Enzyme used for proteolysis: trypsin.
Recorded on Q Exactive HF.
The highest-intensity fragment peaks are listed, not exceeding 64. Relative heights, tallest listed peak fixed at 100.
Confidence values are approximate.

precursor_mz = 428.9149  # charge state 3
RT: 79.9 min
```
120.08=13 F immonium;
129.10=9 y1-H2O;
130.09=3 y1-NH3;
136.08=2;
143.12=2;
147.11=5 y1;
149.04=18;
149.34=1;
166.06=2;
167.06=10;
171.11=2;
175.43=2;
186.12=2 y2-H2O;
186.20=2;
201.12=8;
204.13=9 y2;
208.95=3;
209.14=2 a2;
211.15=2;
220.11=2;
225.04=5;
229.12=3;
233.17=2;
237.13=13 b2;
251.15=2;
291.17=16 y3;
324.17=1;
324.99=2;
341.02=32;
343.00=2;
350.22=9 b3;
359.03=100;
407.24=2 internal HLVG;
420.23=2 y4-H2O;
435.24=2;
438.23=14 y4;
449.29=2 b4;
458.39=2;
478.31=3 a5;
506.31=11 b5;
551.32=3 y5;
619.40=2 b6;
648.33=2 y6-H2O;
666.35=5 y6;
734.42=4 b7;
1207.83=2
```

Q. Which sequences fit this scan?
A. VHLVGIDLFSGK
Estimated confidence: 99%
Alternatives: n/a